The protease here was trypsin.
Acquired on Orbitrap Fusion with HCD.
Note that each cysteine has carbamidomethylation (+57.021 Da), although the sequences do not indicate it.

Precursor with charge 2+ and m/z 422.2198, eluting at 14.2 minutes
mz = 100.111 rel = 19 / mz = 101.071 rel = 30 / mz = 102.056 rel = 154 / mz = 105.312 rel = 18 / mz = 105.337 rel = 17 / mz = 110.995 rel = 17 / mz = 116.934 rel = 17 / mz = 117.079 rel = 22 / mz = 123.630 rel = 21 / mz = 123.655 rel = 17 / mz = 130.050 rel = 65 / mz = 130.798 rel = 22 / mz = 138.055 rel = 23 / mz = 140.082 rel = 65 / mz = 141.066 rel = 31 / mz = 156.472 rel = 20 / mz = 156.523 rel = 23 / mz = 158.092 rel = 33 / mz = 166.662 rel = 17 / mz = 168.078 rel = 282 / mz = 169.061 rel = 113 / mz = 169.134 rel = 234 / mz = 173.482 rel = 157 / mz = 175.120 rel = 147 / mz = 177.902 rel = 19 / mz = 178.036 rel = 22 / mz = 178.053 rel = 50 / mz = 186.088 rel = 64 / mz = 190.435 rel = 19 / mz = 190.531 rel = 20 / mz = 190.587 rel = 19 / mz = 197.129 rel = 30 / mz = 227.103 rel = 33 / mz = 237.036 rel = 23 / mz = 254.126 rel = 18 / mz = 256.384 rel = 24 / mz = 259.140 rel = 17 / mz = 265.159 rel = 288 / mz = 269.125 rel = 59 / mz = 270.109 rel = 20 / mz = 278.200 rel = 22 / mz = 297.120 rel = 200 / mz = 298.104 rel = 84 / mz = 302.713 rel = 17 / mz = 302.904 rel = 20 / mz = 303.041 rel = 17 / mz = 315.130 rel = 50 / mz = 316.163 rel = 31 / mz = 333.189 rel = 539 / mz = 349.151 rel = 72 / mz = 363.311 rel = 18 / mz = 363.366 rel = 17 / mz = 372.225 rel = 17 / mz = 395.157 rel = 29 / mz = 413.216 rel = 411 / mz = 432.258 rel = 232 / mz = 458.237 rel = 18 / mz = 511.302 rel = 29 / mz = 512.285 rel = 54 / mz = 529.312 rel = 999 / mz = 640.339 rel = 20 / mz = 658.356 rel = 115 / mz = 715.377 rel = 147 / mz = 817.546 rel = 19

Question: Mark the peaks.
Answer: 529.312 y5 | 333.189 y3 | 413.216 p-H2O(2+) | 265.159 y5(2+) | 168.078 b2-H2O | 169.134 internal PV-CO | 432.258 y4 | 297.120 b3-H2O | 102.056 imm(E) | 175.120 y1 | 715.377 y7 | 658.356 y6 | 169.061 b2-NH3 | 298.104 b3-NH3 | 186.088 b2 | 512.285 y5-NH3 | 315.130 b3 | 227.103 internal EP | 158.092 a2 | 316.163 y3-NH3 | 101.071 a1 | 197.129 internal PV | 511.302 y5-H2O | 395.157 b4-NH3 | 640.339 y6-H2O | 259.140 y2-NH3

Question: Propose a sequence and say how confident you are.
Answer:
- QGEPVGTR [0.99]

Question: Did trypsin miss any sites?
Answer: It has none.